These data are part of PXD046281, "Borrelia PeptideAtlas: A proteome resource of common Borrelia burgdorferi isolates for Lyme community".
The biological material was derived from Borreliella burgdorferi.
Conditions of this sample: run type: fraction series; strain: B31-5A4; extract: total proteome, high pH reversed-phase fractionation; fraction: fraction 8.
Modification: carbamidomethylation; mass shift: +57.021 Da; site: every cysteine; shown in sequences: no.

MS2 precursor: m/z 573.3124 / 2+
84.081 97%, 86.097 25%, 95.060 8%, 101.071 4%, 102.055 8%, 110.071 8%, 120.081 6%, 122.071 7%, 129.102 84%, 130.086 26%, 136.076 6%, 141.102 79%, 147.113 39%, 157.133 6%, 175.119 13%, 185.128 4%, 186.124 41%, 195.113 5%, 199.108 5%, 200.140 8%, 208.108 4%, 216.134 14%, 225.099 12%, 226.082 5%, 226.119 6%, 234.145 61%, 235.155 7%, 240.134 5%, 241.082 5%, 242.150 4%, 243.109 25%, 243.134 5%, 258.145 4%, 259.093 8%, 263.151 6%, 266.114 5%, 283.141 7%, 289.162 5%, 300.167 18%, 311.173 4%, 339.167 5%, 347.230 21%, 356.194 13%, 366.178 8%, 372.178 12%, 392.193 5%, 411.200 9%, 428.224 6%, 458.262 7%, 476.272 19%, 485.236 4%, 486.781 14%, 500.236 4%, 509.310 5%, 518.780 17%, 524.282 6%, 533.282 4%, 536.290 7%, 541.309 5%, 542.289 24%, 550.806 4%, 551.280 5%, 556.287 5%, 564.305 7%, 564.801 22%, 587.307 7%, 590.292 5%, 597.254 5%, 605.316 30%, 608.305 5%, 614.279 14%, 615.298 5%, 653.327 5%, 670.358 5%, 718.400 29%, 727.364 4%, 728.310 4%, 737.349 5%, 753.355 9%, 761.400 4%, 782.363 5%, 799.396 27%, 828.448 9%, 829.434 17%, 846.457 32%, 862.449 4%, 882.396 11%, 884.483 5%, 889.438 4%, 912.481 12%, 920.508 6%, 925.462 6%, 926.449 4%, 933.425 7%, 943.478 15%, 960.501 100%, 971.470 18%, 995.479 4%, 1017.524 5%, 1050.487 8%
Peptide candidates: unknown
Observed mass: 1144.610 Da